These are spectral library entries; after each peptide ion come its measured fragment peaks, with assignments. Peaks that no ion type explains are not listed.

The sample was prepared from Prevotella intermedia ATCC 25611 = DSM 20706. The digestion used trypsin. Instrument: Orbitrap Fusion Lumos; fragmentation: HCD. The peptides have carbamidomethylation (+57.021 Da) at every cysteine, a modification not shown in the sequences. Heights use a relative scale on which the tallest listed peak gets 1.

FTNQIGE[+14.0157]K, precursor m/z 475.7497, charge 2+
[
84.0804 = 0.07 <K-NH3 immonium>
86.0961 = 0.07 <L/I immonium>
87.0550 = 0.02 <N immonium>
101.0707 = 0.02 <Q immonium>
120.0804 = 1.00 <F immonium>
129.1019 = 0.27 <y(1)-H2O>
130.0859 = 0.09 <y(1)-NH3>
143.1175 = 0.17 <internal-IG-CO>
147.1124 = 0.18 <y(1)>
171.1125 = 0.05 <internal-IG>
198.0873 = 0.01 <internal-TN-H2O>
216.0976 = 0.03 <internal-TN>
221.1281 = 0.32 <a(2)>
231.1123 = 0.03 <b(2)-H2O>
243.1085 = 0.09 <internal-NQ>
249.1231 = 0.08 <b(2)>
272.1598 = 0.02 <y(2)-H2O>
290.1701 = 0.03 <y(2)>
344.1560 = 0.03 <internal-TNQ>
347.1920 = 0.24 <y(3)>
356.1931 = 0.02 <internal-NQI>
413.2131 = 0.02 <internal-NQIG>
460.2758 = 0.12 <y(4)>
491.2258 = 0.02 <b(4)>
570.3242 = 0.02 <y(5)-H2O>
571.3107 = 0.04 <y(5)-NH3>
588.3339 = 0.05 <y(5)>
685.3510 = 0.06 <y(6)-NH3>
702.3763 = 0.37 <y(6)>
785.4150 = 0.02 <y(7)-H2O>
803.4237 = 0.31 <y(7)>
]
Match confidence: 0.90

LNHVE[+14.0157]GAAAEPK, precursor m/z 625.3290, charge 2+
[
110.0708 = 0.27 <H immonium>
129.1018 = 0.75 <y(1)-H2O>
130.0860 = 0.05 <y(1)-NH3>
147.1124 = 0.23 <y(1)>
211.1070 = 0.08 <b(2)-NH3>
226.1543 = 0.19 <y(2)-H2O>
237.1339 = 0.13 <internal-HV>
244.1652 = 1.00 <y(2)>
252.1093 = 0.10 <internal-NH>
347.1826 = 0.12 <b(3)-H2O>
348.1662 = 0.14 <b(3)-NH3>
355.1975 = 0.14 <y(3)-H2O>
365.1932 = 0.52 <b(3)>
447.2317 = 0.08 <b(4)-NH3>
464.2616 = 0.19 <b(4)>
511.7662 = 0.65 <y(10)++>
568.7867 = 0.09 <y(11)++>
607.3162 = 0.15 <b(5)>
616.8151 = 0.28 <precursor-NH3++>
643.3387 = 0.17 <y(7)>
786.3990 = 0.67 <y(8)>
806.4145 = 0.10 <b(8)>
885.4655 = 0.44 <y(9)>
1006.4917 = 0.16 <b(10)>
1022.5173 = 0.08 <y(10)>
]
Match confidence: 0.90

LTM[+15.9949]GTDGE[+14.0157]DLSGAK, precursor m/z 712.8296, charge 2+
[
129.1017 = 0.14 <y(1)-H2O>
130.0857 = 0.05 <y(1)-NH3>
147.1122 = 0.13 <y(1)>
177.0695 = 0.03 <internal-M[+15.9949]G-CO>
187.1435 = 0.21 <a(2)>
197.1281 = 0.06 <b(2)-H2O>
205.0636 = 0.21 <internal-M[+15.9949]G>
215.1384 = 0.13 <b(2)>
218.1490 = 0.05 <y(2)>
249.0900 = 0.08 <internal-TM[+15.9949]>
275.1703 = 0.13 <y(3)>
306.1111 = 0.04 <internal-TM[+15.9949]G>
344.1634 = 0.09 <b(3)-H2O>
344.1885 = 0.03 <y(4)-H2O>
362.1774 = 0.05 <b(3)>
362.2025 = 0.21 <y(4)>
421.1387 = 0.06 <internal-M[+15.9949]GTD>
475.2867 = 0.19 <y(5)>
494.7330 = 0.10 <y(10)-H2O++>
502.2317 = 0.04 <b(5)-H2O>
573.7672 = 0.19 <y(12)-CH4SO++>
590.3112 = 0.14 <y(6)>
596.7596 = 0.13 <y(12)-H2O++>
605.7662 = 0.13 <y(12)++>
624.2892 = 0.06 <y(13)-CH4SO++>
647.2806 = 0.10 <y(13)-H2O++>
656.2885 = 0.15 <y(13)++>
680.8325 = 0.11 <precursor-CH4SO++>
703.8214 = 0.07 <precursor-H2O++>
733.3677 = 0.05 <y(7)>
790.3926 = 0.51 <y(8)>
905.4196 = 0.51 <y(9)>
988.4554 = 0.11 <y(10)-H2O>
1006.4667 = 0.24 <y(10)>
1045.4773 = 0.13 <y(11)-H2O>
1063.4872 = 1.00 <y(11)>
1146.5245 = 0.24 <y(12)-CH4SO>
1210.5228 = 0.22 <y(12)>
]
Match confidence: 0.90